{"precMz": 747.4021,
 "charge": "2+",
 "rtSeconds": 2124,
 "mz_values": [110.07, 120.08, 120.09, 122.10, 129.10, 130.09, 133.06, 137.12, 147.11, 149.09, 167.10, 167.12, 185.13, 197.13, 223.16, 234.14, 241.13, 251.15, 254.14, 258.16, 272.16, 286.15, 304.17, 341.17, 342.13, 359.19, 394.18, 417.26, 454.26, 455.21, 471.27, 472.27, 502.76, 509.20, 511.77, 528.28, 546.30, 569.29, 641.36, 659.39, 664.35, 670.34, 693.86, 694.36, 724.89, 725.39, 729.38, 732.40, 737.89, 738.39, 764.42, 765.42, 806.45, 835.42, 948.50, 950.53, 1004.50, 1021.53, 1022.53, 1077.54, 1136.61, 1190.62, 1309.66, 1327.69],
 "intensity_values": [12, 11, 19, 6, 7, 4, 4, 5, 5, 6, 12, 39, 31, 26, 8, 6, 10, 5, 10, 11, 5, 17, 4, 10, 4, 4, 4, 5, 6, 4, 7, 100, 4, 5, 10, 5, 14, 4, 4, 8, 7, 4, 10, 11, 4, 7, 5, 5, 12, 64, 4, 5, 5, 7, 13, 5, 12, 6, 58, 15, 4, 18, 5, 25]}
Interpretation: R(+10)HIEIFTDLSSR(+10)
Confidence: 99%
PTMs: a heavy SILAC label on R1 and a heavy SILAC label on R12; Theoretical neutral mass: 1492.7901 Da; Matched intensity: 62%; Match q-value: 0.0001; Taxon: Homo sapiens; Order taken from the database: T7-D8
Fragment assignments:
immonium H: 110.07
immonium F: 120.08
y(1)-H2O: 167.12
y(1): 185.13
internal HI-CO: 223.16
internal HI: 251.15
y(2): 272.16
b(2): 304.17
y(3): 359.19
b(3): 417.26
y(4): 472.27
b(8)-H2O++: 502.76
b(8)++: 511.77
b(4): 546.30
y(5)-H2O: 569.29
b(5): 659.39
y(11)++: 664.35
y(6)-H2O: 670.34
prec-H2O++: 738.39
b(6): 806.45
y(7): 835.42
y(8): 948.50
b(8): 1022.53
y(9): 1077.54
y(10): 1190.62
y(11): 1327.69

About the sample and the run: Taxonomy: Homo sapiens. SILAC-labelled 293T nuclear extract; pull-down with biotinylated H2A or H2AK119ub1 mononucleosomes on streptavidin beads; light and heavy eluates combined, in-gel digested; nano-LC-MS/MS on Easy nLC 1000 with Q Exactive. Conditions of this sample: strain: HEK293T; material: nuclear extract pull-down; extract: mononucleosome pull-down, in-gel digest; bait: H2AK119ub1 mononucleosome and unmodified H2A mononucleosome mixed. Cleavage enzyme: trypsin. The instrument was Q Exactive, and the fragmentation method was HCD.